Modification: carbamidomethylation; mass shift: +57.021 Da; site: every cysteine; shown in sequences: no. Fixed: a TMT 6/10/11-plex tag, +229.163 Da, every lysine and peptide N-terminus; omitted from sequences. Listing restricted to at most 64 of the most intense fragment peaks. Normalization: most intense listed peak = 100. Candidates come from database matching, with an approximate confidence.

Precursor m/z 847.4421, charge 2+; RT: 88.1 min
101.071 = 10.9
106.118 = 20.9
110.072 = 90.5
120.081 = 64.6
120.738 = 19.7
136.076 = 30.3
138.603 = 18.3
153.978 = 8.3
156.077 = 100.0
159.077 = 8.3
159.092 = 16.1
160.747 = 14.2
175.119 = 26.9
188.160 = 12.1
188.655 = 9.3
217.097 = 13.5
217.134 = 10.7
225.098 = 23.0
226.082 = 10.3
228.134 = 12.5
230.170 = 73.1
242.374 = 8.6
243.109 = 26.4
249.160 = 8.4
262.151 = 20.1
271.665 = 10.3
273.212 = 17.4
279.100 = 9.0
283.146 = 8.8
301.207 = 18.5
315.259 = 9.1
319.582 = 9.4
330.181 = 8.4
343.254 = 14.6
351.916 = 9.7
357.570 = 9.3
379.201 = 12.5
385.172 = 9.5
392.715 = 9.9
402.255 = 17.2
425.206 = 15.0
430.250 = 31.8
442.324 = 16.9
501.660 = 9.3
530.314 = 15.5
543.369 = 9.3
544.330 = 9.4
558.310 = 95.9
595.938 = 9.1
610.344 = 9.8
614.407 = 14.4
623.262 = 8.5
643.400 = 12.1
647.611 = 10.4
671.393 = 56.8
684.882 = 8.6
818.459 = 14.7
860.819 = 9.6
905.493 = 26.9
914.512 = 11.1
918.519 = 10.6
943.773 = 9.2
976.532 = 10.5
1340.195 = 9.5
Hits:
#1 AEQIFSALNFTSH (confidence 99%)
Mods: only the fixed ones | Matched intensity: 57% | Organism: Drosophila melanogaster | Termini: one end was not made by the enzyme | Order not fixed by the main ion series: L8-T11
Peak labels:
m/z 156.077: y1+
m/z 558.310: b3+
m/z 110.072: H immonium
m/z 230.170: cleaved tag
m/z 120.081: F immonium
m/z 671.393: b4+
m/z 430.250: b2+
m/z 905.493: b6+
m/z 243.109: y2+
m/z 225.098: y2-H2O+
m/z 301.207: b1+
m/z 273.212: a1+
m/z 402.255: a2+
m/z 530.314: a3+
m/z 818.459: b5+
m/z 228.134: internal LN
m/z 643.400: a4+
m/z 101.071: Q immonium
m/z 976.532: b7+
m/z 159.077: internal SA

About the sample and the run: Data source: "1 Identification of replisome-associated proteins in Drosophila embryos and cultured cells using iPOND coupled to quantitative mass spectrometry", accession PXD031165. Organism of origin: Drosophila melanogaster. Sample details: material: whole embryos; time: 3-5 h after egg laying (post-MZT); extract: iPOND streptavidin pull-down of EdU-labelled nascent chromatin; multiplexed conditions: EdU pulse and thymidine chase replicates. Protease used: trypsin. Fragmentation by HCD.